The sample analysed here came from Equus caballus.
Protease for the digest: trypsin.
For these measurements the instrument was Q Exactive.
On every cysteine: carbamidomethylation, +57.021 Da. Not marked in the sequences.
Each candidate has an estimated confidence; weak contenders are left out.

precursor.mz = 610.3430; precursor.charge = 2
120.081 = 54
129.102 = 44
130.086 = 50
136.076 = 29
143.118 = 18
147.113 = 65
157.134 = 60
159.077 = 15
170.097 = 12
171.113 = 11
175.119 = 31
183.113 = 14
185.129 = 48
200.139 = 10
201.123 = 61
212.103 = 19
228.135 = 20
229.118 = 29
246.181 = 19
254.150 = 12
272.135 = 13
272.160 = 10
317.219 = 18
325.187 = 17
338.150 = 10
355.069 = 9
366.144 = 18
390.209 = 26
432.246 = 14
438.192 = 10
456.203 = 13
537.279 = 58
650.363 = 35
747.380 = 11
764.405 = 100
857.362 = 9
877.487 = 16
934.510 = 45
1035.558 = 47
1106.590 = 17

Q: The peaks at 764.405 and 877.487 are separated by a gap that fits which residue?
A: A residue mass of 113.084, that of leucine or isoleucine (L/I), matches the observed gap of 113.082.

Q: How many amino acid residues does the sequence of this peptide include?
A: The peptide has 11 residues.

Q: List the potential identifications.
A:
1. LATGINLFTNR - 0.99

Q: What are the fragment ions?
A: 764.405 (y6+) | 157.134 (a2+) | 537.279 (y4+) | 120.081 (F immonium) | 185.129 (b2+) | 1035.558 (y9+) | 934.510 (y8+) | 650.363 (y5+) | 175.119 (y1+) | 390.209 (y3+) | 228.135 (internal IN) | 143.118 (internal GI-CO) | 1106.590 (y10+) | 325.187 (b4-H2O+) | 877.487 (y7+) | 159.077 (internal TG) | 272.135 (y2-NH3+) | 254.150 (internal TGI-H2O) | 747.380 (y6-NH3+) | 171.113 (internal GI) | 200.139 (internal IN-CO) | 272.160 (internal TGI)

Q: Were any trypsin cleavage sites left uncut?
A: None were missed.

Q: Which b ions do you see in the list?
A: b2.

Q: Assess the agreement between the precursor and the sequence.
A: The theoretical value, m/z 610.3433, yields a relative error of -0.5 ppm.

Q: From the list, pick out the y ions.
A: y1, y3, y4, y5, y6, y7, y8, y9 and y10.